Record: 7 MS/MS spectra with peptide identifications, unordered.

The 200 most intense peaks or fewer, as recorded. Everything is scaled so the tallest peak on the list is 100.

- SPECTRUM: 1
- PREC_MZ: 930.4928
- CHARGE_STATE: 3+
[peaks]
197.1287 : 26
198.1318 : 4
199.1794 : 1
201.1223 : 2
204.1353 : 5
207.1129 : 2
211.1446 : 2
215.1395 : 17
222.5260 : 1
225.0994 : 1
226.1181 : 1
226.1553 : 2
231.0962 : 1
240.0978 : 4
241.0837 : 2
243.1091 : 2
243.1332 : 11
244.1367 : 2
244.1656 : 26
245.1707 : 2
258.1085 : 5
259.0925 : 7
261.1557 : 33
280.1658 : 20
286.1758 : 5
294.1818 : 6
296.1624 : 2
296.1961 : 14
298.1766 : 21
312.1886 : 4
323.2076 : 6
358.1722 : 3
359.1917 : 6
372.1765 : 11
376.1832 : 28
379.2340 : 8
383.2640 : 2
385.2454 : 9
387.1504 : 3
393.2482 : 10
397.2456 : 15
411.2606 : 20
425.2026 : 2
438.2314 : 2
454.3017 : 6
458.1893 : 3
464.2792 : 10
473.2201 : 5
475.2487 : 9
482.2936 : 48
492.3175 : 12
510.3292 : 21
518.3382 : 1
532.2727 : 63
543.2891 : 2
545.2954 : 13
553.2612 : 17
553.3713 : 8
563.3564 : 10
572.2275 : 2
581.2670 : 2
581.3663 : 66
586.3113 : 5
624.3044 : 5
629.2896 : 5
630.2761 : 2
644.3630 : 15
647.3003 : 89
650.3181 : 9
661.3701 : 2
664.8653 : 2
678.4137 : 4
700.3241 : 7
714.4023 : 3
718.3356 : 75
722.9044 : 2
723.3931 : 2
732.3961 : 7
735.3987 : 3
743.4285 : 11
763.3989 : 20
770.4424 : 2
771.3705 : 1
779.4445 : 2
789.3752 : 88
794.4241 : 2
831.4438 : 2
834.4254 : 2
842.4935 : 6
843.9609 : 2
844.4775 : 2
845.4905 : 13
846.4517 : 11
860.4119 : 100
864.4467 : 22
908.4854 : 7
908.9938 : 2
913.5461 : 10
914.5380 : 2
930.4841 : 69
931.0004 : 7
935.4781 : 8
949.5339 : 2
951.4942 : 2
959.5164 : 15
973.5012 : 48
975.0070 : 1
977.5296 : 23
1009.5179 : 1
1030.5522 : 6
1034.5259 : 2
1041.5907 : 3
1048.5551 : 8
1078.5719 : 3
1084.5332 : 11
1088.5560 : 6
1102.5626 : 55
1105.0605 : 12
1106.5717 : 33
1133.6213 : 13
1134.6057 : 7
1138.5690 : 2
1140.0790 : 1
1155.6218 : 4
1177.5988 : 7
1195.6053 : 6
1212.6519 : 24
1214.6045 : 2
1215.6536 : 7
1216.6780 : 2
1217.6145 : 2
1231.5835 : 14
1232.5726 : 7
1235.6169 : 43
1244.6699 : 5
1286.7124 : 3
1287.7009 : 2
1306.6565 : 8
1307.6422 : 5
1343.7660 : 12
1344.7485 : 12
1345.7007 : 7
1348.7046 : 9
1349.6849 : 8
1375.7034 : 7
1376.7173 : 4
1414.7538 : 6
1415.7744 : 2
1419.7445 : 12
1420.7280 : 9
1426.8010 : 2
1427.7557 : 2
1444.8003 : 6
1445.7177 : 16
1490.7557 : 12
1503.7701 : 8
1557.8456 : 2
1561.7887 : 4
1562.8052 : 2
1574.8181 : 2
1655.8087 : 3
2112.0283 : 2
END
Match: KLFGNTAIEQIAGAYGNQAVVVSVDPK (fairly confident)
Annotation: 1106.5717: y22-H2O^2; 244.1656: y2; 1212.6519: y12; 644.3630: y6; 545.2954: y5; 845.4905: b8; 743.4285: y7; 913.5461: y9; 1503.7701: y15; 1215.6536: b11; 908.4854: y18^2; 732.3961: b7; 1375.7034: y13; 1414.7538: b14; 1195.6053: y12-NH3; 842.4935: y8; 359.1917: y3; 1155.6218: y11; 1376.7173: y13 13C; 714.4023: b7-H2O; 1286.7124: b12; 1041.5907: y10; 908.9938: y18^2 13C; 661.3701: b6; 226.1553: y2-H2O; 1574.8181: y16; 543.2891: b5-NH3; 245.1707: y2 13C

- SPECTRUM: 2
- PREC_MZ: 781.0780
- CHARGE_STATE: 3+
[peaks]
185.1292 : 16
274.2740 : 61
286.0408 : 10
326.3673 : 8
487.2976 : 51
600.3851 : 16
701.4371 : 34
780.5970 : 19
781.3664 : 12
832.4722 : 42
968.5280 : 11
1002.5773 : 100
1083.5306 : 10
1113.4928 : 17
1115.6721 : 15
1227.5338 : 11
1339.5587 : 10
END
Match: AIEDEC(cam)PALNLLGLMTIGAIAR (fairly confident)
Annotation: 1002.5773: y10; 487.2976: y5; 832.4722: y8; 701.4371: y7; 1113.4928: b10; 600.3851: y6; 185.1292: b2; 1115.6721: y11

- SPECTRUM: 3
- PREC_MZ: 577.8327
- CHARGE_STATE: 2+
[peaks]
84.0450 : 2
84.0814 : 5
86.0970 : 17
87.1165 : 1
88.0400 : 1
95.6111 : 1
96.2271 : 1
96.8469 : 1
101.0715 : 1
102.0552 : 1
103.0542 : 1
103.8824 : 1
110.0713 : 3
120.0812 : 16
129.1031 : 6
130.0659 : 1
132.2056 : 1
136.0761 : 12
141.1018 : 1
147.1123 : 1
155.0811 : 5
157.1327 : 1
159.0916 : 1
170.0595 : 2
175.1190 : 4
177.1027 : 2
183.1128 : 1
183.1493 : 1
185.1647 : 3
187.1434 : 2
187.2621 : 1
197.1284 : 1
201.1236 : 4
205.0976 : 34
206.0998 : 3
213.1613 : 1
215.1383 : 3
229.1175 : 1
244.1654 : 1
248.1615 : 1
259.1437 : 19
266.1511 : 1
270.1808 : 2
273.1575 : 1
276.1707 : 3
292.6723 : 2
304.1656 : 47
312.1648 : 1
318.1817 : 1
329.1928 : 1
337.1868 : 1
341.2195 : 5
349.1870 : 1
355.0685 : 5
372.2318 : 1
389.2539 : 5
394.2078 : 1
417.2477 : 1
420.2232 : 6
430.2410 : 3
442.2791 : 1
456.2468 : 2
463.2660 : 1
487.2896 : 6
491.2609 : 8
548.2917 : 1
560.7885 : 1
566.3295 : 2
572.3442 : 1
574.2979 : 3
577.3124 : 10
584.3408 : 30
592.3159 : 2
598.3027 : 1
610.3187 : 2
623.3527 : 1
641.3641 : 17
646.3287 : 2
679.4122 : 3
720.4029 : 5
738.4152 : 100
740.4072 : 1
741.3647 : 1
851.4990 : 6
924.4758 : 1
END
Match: FGVLPGPPAATK (confident)
Annotation: 738.4152: y8; 304.1656: b3; 205.0976: b2; 584.3408: y6; 86.0970: imm(L/I); 641.3641: y7; 120.0812: imm(F); 491.2609: internal-PGPPAA; 487.2896: y5; 420.2232: internal-PGPPA; 129.1031: y1-H2O; 851.4990: y9; 389.2539: a4; 155.0811: internal-PG; 84.0814: imm(K-NH3); 720.4029: y8-H2O; 276.1707: a3; 185.1647: internal-VL-CO; 206.0998: b2 13C; 566.3295: y6-H2O; 177.1027: a2; 270.1808: internal-GVL; 292.6723: y6^2; 147.1123: y1; 337.1868: internal-PPAA; 349.1870: internal-PGPP; 266.1511: internal-PPA; 623.3527: y7-H2O; 213.1613: internal-VL; 417.2477: b4; 248.1615: y2

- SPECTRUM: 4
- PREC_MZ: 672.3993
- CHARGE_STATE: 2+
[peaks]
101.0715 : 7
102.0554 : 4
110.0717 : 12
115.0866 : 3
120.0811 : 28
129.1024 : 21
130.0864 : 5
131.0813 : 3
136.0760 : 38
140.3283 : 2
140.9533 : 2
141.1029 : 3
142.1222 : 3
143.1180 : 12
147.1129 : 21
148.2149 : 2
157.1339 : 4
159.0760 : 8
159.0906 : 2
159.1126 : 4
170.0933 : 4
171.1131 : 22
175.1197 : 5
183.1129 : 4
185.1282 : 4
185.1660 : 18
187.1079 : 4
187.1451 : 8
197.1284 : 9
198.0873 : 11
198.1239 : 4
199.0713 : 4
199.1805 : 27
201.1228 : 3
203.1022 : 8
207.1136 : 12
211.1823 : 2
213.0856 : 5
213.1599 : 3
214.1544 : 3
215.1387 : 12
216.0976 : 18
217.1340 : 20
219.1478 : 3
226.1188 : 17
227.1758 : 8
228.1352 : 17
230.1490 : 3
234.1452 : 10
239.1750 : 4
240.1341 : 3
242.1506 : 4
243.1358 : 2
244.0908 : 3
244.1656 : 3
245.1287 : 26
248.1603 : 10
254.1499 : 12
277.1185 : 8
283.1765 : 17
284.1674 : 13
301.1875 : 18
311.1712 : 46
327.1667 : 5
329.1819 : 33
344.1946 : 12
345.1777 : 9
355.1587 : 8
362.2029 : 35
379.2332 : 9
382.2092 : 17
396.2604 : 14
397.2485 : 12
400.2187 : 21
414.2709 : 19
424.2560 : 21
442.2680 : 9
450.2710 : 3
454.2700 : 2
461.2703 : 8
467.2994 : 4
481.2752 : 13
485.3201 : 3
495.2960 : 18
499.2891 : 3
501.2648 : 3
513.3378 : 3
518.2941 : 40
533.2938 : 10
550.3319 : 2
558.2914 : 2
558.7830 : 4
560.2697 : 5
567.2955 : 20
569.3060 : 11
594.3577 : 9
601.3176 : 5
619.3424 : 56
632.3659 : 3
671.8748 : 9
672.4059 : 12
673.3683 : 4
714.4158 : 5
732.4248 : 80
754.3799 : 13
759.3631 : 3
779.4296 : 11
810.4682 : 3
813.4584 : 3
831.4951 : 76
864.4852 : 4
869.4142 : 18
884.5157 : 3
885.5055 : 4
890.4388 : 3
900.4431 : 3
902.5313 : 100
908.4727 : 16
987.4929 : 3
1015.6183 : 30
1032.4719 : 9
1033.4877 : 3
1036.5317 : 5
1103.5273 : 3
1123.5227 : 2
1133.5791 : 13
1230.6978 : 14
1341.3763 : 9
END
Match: LGGTLAVLTGVNTK (confident)
Annotation: 902.5313: y9; 732.4248: y7; 831.4951: y8; 619.3424: y6; 311.1712: b4-H2O; 518.2941: y5; 362.2029: y3; 329.1819: b4; 1015.6183: y10; 171.1131: b2; 129.1024: y1-H2O; 424.2560: b5-H2O; 147.1129: y1; 414.2709: a5; 185.1660: internal-VL-CO; 495.2960: b6-H2O; 301.1875: a4; 216.0976: internal-NT; 228.1352: b3; 1230.6978: y13; 143.1180: a2; 344.1946: y3-H2O; 215.1387: internal-TL; 198.0873: internal-NT-H2O; 248.1603: y2; 442.2680: b5; 197.1284: internal-TL-H2O; 345.1777: y3-NH3; 594.3577: b7-H2O; 187.1451: internal-TL-CO; 159.0760: internal-GT; 461.2703: y4; 714.4158: y7-H2O; 130.0864: y1-NH3; 157.1339: internal-LA-CO; 185.1282: internal-LA; 885.5055: y9-NH3; 213.1599: internal-VL; 131.0813: internal-GT-CO; 230.1490: y2-H2O; 501.2648: y5-NH3; 884.5157: y9-H2O

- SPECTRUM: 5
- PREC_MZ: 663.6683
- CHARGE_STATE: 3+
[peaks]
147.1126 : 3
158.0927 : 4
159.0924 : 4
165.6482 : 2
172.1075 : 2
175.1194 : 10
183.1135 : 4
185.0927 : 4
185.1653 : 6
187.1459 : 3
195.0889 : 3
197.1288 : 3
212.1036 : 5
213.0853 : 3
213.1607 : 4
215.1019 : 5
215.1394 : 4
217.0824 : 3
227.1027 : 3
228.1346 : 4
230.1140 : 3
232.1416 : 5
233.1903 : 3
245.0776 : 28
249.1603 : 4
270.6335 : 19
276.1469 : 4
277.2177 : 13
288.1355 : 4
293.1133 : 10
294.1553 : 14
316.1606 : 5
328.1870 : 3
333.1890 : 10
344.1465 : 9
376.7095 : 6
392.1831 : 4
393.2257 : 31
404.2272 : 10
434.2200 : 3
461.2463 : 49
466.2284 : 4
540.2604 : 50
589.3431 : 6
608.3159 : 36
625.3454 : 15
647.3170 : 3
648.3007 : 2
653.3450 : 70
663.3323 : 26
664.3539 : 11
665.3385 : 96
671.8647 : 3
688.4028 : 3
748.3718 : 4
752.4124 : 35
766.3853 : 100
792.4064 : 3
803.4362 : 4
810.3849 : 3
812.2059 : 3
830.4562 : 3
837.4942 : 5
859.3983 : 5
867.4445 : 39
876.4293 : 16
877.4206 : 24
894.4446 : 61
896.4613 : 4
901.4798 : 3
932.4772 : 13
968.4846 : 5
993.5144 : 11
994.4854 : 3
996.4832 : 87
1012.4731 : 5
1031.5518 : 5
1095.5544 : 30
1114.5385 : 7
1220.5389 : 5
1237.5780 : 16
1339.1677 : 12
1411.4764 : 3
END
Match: HGVVM(ox)IVDEVQTGFGATGR (confident)
Annotation: 766.3853: y8; 665.3385: y7; 996.4832: b9; 653.3450: b6; 894.4446: y9; 540.2604: b5; 461.2463: y5; 867.4445: b8; 608.3159: y6; 752.4124: b7; 393.2257: b4; 1095.5544: b10; 245.0776: internal-DE; 877.4206: y9-NH3; 270.6335: b5^2; 1237.5780: y12; 876.4293: y9-H2O; 625.3454: a6; 294.1553: b3; 993.5144: y10; 175.1194: y1; 404.2272: y4; 333.1890: y3; 344.1465: internal-VDE; 376.7095: b7^2; 589.3431: b6-CH4SO; 185.1653: internal-IV-CO; 212.1036: internal-QT-H2O; 968.4846: a9; 1031.5518: b10-CH4SO; 232.1416: y2; 215.1019: internal-VD; 316.1606: y3-NH3; 158.0927: y1-NH3; 228.1346: internal-VQ; 748.3718: y8-H2O; 213.1607: internal-IV; 276.1469: b3-H2O; 195.0889: b2; 328.1870: internal-IVD; 217.0824: internal-DE-CO; 230.1140: internal-QT; 434.2200: b8^2

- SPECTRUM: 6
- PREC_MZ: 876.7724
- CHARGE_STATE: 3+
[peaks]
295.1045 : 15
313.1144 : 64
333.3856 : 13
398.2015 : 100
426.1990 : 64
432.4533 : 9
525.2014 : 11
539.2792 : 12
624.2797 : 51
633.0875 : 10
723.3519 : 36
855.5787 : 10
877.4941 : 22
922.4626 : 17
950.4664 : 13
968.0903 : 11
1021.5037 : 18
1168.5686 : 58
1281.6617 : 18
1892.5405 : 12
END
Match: (pyro)-QSNILQDIDSLHLFAQVVTSTC(cam)R (fairly confident)
Annotation: 398.2015: a4; 426.1990: b4; 313.1144: b3; 1168.5686: y10; 624.2797: y5; 723.3519: y6; 1021.5037: y9; 1281.6617: y11; 295.1045: b3-H2O; 950.4664: y8; 539.2792: b5

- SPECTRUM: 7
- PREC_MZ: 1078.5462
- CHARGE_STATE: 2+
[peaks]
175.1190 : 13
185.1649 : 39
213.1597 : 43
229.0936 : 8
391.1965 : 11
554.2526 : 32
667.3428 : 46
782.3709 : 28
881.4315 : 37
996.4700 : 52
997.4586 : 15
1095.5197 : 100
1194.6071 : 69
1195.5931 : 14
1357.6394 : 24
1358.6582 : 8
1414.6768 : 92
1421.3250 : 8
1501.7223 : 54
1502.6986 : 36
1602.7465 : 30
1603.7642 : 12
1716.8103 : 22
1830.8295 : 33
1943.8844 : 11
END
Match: VIINNTSGYVVDVDIYSER (confident)
Annotation: 1095.5197: y9; 1414.6768: y12; 1194.6071: y10; 1501.7223: y13; 996.4700: y8; 667.3428: y5; 213.1597: b2; 185.1649: a2; 881.4315: y7; 1830.8295: y16; 554.2526: y4; 1602.7465: y14; 782.3709: y6; 1357.6394: y11; 1716.8103: y15; 175.1190: y1; 391.1965: y3; 229.0936: internal-NN

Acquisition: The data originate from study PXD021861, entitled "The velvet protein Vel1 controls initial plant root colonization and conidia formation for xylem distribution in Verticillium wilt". Material from Verticillium dahliae JR2 was analysed. For digestion, trypsin was used. For these measurements the instrument was Q Exactive HF. Processing: isotope clusters collapsed and converted to charge 1; other peaks left as measured.